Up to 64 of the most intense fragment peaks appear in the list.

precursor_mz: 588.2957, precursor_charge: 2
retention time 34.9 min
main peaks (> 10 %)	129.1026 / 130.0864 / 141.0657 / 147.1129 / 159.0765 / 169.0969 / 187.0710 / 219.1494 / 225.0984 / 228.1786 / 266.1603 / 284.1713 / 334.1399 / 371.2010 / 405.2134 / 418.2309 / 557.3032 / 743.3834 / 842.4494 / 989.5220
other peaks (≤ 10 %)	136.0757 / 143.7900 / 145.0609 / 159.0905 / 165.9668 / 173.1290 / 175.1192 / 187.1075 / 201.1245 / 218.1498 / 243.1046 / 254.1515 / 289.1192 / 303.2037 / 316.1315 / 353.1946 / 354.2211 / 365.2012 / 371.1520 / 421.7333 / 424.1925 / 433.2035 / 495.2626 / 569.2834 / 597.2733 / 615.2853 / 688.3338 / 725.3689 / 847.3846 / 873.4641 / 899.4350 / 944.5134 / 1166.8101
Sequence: GEFVWK[Carboxymethyl]SHK (0.75)
Assigned peaks: 147.1129 y1, 284.1713 y2, 371.2010 y3, 557.3032 y4, 743.3834 y5, 842.4494 y6, 421.7333 y6++, 989.5220 y7, 495.2626 y7++, 187.0710 b2, 334.1399 b3, 433.2035 b4, 129.1026 y1-H2O, 130.0864 y1-NH3, 266.1603 y2-H2O, 353.1946 y3-H2O, 725.3689 y5-H2O, 316.1315 b3-H2O, 159.0765 a2, 405.2134 a4, 225.0984 internal SH, 597.2733 internal WK[Carboxymethyl]SH, 159.0905 imm W

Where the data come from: The sample derives from Homo sapiens. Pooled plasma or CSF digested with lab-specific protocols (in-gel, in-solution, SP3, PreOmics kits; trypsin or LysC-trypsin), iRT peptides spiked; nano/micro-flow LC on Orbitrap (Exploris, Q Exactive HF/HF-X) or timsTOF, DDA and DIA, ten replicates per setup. The protease used was trypsin. The peptide ions were fragmented by HCD.